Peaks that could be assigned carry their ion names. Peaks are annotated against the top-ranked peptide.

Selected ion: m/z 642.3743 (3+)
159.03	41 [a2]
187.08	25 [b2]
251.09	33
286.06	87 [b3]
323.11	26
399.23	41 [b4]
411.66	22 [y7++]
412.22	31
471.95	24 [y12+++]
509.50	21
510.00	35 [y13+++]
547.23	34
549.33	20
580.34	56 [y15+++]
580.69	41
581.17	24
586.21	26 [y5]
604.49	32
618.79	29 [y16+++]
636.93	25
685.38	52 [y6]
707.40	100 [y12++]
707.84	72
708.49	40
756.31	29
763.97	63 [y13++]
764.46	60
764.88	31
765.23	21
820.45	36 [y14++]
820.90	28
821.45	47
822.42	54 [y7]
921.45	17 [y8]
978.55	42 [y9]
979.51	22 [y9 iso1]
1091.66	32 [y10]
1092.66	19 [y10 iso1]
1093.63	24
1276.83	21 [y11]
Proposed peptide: ADVLLHK(cam)IGVHVRPLSN - 60% or ADVLLH(cam)KIGVHVRPLSN - 30%
The peaks do not settle the modification site.
Observed mass: 1924.101 Da

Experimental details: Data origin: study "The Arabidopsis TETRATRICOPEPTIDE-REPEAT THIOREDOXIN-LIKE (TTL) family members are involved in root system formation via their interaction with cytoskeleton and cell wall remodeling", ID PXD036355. The sample was obtained from Arabidopsis thaliana. Conditions of this sample: material: seedlings (2-week-old); extract: anti-GFP immunoprecipitate. The digestion used trypsin. The mass spectrometer was Orbitrap Fusion. Fragment m/z values are accurate only to about 0.5.